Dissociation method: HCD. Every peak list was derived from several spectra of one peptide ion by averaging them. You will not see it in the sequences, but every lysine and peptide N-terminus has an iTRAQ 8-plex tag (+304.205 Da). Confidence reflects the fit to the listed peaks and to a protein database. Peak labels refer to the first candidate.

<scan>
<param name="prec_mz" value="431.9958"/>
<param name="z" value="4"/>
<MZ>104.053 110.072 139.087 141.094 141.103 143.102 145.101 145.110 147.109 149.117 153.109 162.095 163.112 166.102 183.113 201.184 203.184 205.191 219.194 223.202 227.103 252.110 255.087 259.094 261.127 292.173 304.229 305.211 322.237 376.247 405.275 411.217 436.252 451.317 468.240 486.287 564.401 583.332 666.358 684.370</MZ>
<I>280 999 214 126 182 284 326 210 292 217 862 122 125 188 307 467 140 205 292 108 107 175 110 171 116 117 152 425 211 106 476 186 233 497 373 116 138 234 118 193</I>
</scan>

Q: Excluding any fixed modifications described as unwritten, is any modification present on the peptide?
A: No, none to report.

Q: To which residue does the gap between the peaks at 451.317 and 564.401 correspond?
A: It works out to 113.084, which fits leucine or isoleucine (L/I) (residue mass 113.084).

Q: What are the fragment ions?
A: 451.317 -> y1, 564.401 -> y2, 436.252 -> b1, 684.370 -> b3, 411.217 -> b4++, 468.240 -> b5++, 666.358 -> b3-H2O, 104.053 -> imm. M, 110.072 -> imm. H, 305.211 -> intact tag

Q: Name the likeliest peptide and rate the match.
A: MFTHNPELK
Certainty: firm, 99%

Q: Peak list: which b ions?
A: b1, b3, b4 and b5.